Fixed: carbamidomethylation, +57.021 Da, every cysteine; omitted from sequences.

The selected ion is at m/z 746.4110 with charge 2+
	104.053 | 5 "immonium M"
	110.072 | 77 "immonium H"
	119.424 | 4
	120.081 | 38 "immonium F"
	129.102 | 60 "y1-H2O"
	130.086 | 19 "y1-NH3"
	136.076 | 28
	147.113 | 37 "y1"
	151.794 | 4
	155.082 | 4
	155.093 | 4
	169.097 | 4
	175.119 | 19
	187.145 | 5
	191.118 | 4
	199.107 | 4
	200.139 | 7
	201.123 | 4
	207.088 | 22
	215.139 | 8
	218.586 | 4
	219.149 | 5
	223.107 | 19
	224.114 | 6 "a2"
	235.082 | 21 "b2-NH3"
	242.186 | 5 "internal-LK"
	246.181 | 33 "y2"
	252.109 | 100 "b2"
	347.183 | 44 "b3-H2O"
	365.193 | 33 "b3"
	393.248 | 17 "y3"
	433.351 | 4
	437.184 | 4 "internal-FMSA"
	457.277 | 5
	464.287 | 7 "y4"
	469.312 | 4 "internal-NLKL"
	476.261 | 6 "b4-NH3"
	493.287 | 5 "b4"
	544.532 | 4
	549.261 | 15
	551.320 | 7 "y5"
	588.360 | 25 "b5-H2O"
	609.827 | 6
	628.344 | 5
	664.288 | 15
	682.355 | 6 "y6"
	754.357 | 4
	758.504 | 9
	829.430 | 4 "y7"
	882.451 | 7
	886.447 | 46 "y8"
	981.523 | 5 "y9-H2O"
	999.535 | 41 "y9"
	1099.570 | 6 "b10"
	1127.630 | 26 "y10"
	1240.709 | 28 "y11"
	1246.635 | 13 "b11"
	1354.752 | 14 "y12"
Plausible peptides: {"HNLKLGFMSAFVK": "very strong"}
Calculated mass: 1490.8068 Da
Mass error: +0.4 ppm
Cleavages seen: 12 of 12
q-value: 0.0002
Protein match: Dihydrolipoyllysine-residue succinyltransferase component of 2-oxoglutarate dehydrogenase complex, mitochondrial (DLST, P36957)
Location: 274-286
Organism: Homo sapiens
Observed mass: 1490.807 Da
Residues whose order the peaks leave open: none

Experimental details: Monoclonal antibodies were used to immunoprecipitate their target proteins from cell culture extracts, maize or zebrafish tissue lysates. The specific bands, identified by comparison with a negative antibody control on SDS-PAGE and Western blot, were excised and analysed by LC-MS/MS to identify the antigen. Experimental condition: material: SDS-PAGE gel band of immunoprecipitate; treatment: immunoprecipitation with monoclonal antibody; extract: antibody pull-down, in-gel digest. The digestion used trypsin. The data were collected using HCD fragmentation.